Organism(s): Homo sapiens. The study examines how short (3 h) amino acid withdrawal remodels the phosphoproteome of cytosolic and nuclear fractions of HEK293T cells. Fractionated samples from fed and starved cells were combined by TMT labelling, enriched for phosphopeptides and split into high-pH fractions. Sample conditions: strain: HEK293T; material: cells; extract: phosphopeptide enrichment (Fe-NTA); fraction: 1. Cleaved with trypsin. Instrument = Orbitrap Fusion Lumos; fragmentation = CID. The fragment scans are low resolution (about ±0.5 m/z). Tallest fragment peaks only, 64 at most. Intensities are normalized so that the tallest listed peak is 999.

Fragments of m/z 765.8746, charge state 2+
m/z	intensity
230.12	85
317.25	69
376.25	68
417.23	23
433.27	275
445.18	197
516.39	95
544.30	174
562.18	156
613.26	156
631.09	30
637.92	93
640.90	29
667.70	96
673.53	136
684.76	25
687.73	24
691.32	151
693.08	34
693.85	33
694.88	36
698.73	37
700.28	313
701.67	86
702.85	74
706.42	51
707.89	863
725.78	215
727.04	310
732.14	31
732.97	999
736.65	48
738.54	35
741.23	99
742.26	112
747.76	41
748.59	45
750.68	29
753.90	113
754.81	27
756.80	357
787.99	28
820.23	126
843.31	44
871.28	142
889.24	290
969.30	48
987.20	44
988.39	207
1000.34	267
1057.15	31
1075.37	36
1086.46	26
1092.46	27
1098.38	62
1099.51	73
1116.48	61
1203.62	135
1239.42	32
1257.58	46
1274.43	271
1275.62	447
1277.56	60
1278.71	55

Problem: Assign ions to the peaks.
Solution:
376.25,y_1 +K[+229.1629]
433.27,y_2 +G
562.18,y_3 +E
691.32,y_4 +E
820.23,y_5 +E
1086.46,y_7 +VS[+79.9663]
317.25,b_1 +[+229.1629]-S
445.18,b_2 +Q
544.30,b_3 +V
1098.38,b_7
889.24,y_6-H3PO4
988.39,y_7-H3PO4
1116.48,y_8-H3PO4
613.26,b_4-H3PO4
742.26,b_5-H3PO4
871.28,b_6-H3PO4
1000.34,b_7-H3PO4
417.23,a_2
516.39,a_3
756.80,p-H2O 2+

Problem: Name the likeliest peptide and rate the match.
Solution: [+229.1629]-SQVS[+79.9663]EEEGK[+229.1629], very high

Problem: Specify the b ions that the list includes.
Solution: b1, b2, b3 and b7.

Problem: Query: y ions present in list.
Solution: y1, y2, y3, y4, y5 and y7.